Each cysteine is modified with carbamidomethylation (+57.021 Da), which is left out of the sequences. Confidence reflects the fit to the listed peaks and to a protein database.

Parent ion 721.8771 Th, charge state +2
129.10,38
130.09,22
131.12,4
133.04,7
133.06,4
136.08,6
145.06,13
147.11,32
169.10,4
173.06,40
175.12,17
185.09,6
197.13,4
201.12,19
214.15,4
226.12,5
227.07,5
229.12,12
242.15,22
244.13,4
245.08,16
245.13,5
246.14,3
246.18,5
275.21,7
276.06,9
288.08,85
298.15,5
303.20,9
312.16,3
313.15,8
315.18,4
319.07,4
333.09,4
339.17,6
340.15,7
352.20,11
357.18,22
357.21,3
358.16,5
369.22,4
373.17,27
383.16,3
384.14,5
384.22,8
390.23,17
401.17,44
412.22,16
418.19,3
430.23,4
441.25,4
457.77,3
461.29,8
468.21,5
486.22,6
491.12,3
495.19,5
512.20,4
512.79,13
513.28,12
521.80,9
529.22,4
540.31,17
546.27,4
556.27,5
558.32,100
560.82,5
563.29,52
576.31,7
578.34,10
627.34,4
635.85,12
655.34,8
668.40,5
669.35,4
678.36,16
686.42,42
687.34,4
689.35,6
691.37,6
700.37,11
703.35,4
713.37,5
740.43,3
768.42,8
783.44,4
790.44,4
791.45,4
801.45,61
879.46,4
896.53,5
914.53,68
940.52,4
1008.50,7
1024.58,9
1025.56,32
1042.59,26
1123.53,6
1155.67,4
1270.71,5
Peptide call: [+43.0058]-EDLQLDKPASGVK
Match confidence: 99%
PTMs: carbamylation on the N-terminus | Formula: C61H103N17O23 | Precursor error: -1.1 ppm | Matched intensity: 72% | Protein match: General transcription factor II-I (GTF2I, P78347) | Residues: 444-456 | Observed mass: 1441.740 Da
Explained peaks: [(558.32, "y(6)"), (288.08, "b(2)"), (914.53, "y(9)"), (801.45, "y(8)"), (401.17, "b(3)"), (686.42, "y(7)"), (173.06, "b(1)"), (129.10, "y(1)-H2O"), (147.11, "y(1)"), (1025.56, "y(10)-NH3"), (373.17, "a(3)"), (1042.59, "y(10)"), (242.15, "internal LQ"), (357.18, "internal DLQ"), (130.09, "y(1)-NH3"), (201.12, "internal DL-CO"), (390.23, "y(4)"), (540.31, "y(6)-H2O"), (412.22, "internal DKPA"), (512.79, "y(10)-H2O 2+"), (145.06, "a(1)"), (635.85, "y(12) 2+"), (513.28, "y(10)-NH3 2+"), (229.12, "internal DL"), (578.34, "y(11) 2+"), (521.80, "y(10) 2+"), (1024.58, "y(10)-H2O"), (303.20, "y(3)"), (313.15, "internal PASG"), (384.22, "internal KPAS"), (1123.53, "b(10)-NH3"), (668.40, "y(7)-H2O"), (246.18, "y(2)"), (1270.71, "y(12)"), (713.37, "prec-NH3 2+"), (214.15, "internal LQ-CO"), (529.22, "b(4)"), (783.44, "y(8)-H2O"), (512.20, "b(4)-NH3"), (244.13, "internal DK"), (1155.67, "y(11)"), (627.34, "y(12)-NH3 2+"), (169.10, "internal PA"), (357.21, "internal LDK"), (457.77, "y(9) 2+"), (383.16, "b(3)-H2O")]

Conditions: Origin (species): Homo sapiens. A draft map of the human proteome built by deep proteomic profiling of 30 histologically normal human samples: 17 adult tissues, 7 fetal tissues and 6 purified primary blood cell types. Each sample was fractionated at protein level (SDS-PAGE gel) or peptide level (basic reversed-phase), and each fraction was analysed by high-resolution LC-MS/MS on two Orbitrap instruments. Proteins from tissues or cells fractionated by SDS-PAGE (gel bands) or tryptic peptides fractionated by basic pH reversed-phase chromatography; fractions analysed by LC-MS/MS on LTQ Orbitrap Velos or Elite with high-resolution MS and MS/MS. Sample conditions: clinical group: histologically normal; time: adult; material: CD4+ T cells; extract: basic reversed-phase peptide fractionation; method: basic reversed-phase fractionation, LTQ Orbitrap Elite; fraction: 24. The digest was prepared with trypsin. Fragmentation by HCD.